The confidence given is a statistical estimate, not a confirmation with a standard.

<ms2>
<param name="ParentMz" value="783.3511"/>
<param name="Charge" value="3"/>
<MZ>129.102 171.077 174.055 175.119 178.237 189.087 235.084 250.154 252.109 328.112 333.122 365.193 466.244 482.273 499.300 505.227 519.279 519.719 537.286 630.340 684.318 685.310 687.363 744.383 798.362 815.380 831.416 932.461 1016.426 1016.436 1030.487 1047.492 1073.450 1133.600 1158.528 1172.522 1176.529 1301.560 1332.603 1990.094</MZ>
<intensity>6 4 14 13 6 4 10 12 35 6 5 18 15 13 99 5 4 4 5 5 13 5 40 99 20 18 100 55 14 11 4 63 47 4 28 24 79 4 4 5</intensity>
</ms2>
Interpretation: NHLTAM(+15.99)NW(+31.99)GVEDTSGGMPLNR - 90%
Modified residues: oxidation on M6 and dioxidation on W8; Elemental formula: C96H150N30O35S2; Theoretical neutral mass: 2347.0321 Da; Share of listed intensity explained: 90%; Cleavages seen: 17 of 20; Protein: Galectin (LOC113507075, A0A7E5WXZ8); Residues: 71-91; Neutral mass: 2347.031 Da; Residues the ladder does not order: N1-H2, P18-N20
Matched peaks: 171.077 [TS-H2O internal] | 175.119 [y(1)] | 189.087 [TS internal] | 235.084 [b(2)-NH3] | 250.154 [y(4)^2+] | 252.109 [b(2)] | 333.122 [NW(+31.99) internal] | 365.193 [b(3)] | 466.244 [b(4)] | 482.273 [y(4)-NH3] | 499.300 [y(4)] | 537.286 [b(5)] | 630.340 [y(5)] | 684.318 [b(6)] | 687.363 [y(6)] | 744.383 [y(7)] | 798.362 [b(7)] | 831.416 [y(8)] | 932.461 [y(9)] | 1016.426 [b(8)] | 1047.492 [y(10)] | 1073.450 [b(9)] | 1158.528 [y(11)-H2O] | 1172.522 [b(10)] | 1176.529 [y(11)] | 1301.560 [b(11)]

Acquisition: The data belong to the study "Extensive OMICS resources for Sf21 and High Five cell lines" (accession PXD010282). Species listed for the study: Spodoptera frugiperda and Trichoplusia ni. The sample: strain: High Five; material: cells; extract: tryptic peptides, high pH reversed-phase prefractionated; method: MaxQuant Andromeda peak list, HCD FTMS. Proteins were cut into peptides with trypsin. Peaks come from MaxQuant's processed lists, in which most multiply charged fragments are given as 1+.